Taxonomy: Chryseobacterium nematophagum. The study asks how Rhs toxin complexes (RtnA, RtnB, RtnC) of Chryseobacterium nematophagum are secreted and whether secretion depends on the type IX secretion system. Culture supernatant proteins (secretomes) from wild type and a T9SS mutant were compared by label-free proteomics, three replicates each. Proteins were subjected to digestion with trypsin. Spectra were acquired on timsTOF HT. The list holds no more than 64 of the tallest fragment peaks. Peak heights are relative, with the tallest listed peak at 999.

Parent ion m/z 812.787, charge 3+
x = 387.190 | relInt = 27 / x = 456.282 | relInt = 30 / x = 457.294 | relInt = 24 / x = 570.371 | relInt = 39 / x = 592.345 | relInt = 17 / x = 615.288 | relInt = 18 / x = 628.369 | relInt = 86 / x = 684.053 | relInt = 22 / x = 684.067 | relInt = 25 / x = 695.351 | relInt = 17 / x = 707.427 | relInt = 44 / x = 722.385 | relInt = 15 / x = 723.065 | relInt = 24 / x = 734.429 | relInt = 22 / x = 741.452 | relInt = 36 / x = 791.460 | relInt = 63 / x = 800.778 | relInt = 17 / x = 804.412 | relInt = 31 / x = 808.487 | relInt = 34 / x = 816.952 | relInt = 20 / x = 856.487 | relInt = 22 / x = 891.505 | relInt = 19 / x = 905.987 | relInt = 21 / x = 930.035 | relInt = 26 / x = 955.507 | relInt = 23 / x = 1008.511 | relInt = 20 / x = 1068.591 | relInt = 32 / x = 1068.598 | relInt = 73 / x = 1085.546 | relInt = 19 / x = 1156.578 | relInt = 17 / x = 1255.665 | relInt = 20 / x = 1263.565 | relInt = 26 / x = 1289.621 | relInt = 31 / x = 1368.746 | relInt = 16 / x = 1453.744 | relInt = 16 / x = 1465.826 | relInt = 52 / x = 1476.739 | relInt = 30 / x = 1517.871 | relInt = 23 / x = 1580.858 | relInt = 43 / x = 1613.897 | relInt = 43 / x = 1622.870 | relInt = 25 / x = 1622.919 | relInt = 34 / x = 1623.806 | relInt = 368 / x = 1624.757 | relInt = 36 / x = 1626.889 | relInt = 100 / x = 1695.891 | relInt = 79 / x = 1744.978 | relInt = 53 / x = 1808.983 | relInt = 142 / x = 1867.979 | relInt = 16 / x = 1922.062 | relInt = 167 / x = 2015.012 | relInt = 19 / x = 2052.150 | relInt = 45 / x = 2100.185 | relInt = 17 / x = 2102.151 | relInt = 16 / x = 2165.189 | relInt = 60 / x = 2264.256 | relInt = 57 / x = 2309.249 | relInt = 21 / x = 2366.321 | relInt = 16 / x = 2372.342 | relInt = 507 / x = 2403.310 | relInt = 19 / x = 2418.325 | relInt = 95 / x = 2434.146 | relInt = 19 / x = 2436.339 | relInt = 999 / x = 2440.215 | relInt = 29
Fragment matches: {"precursor": 2436.34, "y18": 1922.06, "y17": 1808.98, "b6": 628.37, "y16": 1695.89, "y9": 1068.60, "y7-NH3": 791.46, "y20": 2165.19, "y21": 2264.26, "y17-CH4SO": 1744.98, "y14": 1465.83, "y6": 707.43, "y15": 1580.86, "y5": 570.37, "b7": 741.45, "y7": 808.49, "int. VDKI": 456.28, "b4": 387.19, "y4": 457.29, "y8": 955.51, "b8": 856.49, "b13": 1255.67, "b11": 1085.55, "b12": 1156.58, "b14": 1368.75}
Proposed sequence: ATVDKILDDGGAVILM[Oxidation]THLGRPK
How sure: high, 99%
Other candidates: nothing close
Formula: C106H182N30O33S; Theoretical neutral mass: 2435.3206 Da; Backbone bonds with an ion: 17 of 22; Source protein: Phosphoglycerate kinase (pgk, A0A3M7LE31); Protein positions: 41-63; Protein's organism: Chryseobacterium nematophagum